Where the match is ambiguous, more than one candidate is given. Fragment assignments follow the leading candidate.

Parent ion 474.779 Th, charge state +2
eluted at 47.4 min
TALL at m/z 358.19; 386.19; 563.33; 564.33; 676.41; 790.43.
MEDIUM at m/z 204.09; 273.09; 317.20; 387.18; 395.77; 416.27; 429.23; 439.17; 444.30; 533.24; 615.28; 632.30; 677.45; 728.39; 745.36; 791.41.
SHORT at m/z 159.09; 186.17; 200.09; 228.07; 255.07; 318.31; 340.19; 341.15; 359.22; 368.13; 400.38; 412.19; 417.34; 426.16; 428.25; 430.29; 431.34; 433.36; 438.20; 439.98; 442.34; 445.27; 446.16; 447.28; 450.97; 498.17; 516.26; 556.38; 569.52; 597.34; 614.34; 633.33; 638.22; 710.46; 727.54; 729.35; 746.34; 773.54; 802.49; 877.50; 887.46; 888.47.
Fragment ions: 204.09 = y2, 317.20 = y3, 416.27 = y4, 563.33 = y5, 676.41 = y6, 790.43 = y7, 395.77 = y7 2+, 877.50 = y8, 439.17 = y8 2+, 159.09 = b2, 273.09 = b3, 386.19 = b4, 533.24 = b5, 632.30 = b6, 745.36 = b7, 802.49 = b8, 255.07 = b3-H2O, 368.13 = b4-H2O, 516.26 = b5-NH3, 614.34 = b6-H2O, 615.28 = b6-NH3, 728.39 = b7-NH3, 358.19 = a4, 387.18 = b4 isotope, 417.34 = y4 isotope, 564.33 = y5 isotope, 633.33 = b6 isotope, 677.45 = y6 isotope, 729.35 = b7-NH3 isotope, 746.34 = b7 isotope, 791.41 = y7 isotope
Proposed peptide: ASNIFVIGK
Chance of being right: 99%
Modifications: none; Molecular formula: C44H73N11O12; Intensity explained: 80%; Backbone bonds with an ion: 8 of 8; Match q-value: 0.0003; Source protein: 40S ribosomal protein S4 (rpS4-3, O62594); Position in protein: 219-227; Organism: Trypanosoma cruzi; Order not shown by the fragments: none

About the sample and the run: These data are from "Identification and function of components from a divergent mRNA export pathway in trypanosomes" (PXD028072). Sample source (organism): Trypanosoma cruzi Dm28c. The study looks for protein interactors of the mRNA export factors TcSub2 and TceIF4AIII in Trypanosoma cruzi, to find new parts of the trypanosome mRNA maturation and export machinery. Each bait purification is paired with a wild-type control purification. Experimental condition: strain: Dm28c; treatment: pull-down bait TcSub2. Digestion enzyme: trypsin. Run on LTQ Orbitrap XL ETD. Expect fragment mass errors of up to 0.5 m/z.